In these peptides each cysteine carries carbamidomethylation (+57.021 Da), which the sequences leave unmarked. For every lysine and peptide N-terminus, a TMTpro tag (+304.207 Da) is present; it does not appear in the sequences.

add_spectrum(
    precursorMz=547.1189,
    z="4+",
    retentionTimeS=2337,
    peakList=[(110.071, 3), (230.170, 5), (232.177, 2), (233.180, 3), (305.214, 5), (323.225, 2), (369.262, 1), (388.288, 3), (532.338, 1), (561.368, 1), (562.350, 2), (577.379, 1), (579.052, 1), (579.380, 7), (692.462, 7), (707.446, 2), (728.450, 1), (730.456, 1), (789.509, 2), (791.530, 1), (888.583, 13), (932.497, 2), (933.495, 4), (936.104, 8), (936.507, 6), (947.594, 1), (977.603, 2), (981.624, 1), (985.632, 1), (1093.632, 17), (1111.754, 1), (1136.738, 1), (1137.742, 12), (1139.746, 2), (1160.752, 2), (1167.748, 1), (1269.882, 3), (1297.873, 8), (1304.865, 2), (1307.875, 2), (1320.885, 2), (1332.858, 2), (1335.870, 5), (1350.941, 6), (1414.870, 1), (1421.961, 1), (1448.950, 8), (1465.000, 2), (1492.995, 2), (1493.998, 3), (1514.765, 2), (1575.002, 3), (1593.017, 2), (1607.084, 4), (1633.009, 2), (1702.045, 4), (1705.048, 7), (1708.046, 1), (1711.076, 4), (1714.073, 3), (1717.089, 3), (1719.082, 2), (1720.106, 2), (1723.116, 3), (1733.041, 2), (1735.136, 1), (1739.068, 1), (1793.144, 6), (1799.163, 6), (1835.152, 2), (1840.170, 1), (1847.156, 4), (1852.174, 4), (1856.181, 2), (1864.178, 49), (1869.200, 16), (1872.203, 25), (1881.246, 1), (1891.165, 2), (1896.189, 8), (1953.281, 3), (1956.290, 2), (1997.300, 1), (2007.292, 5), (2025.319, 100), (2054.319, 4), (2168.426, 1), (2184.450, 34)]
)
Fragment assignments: 305.214 [intact tag] | 369.262 [b1++] | 561.368 [y2-H2O] | 562.350 [y2-NH3] | 579.052 [b7+++] | 579.380 [y2] | 692.462 [y3] | 791.530 [y4] | 888.583 [y5] | 1269.882 [a3] | 1297.873 [b3] | 1320.885 [y6] | 1448.950 [y7] | 1493.998 [b5] | 1607.084 [b6] | 1735.136 [b7]
Putative peptide: KQKPVLQK
Certainty: high, 90%
Modified residues: only the fixed ones | Chemical formula: C76[13C]28H181N17[15N]8O23 | Precursor error: +0.0 ppm | Cleavages seen: 7 of 7 | Observed mass: 2184.446 Da | Order not fixed by the main ion series: none

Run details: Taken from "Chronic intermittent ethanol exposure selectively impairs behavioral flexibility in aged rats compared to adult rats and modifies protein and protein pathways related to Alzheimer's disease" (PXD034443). This one is from Rattus norvegicus. Conditions of this sample: material: hippocampus; time: aged (70 weeks old at start); tmt mix: ethanol gavage and water gavage rats; fraction: 3. The protease here was trypsin. Measured on Q Exactive HF.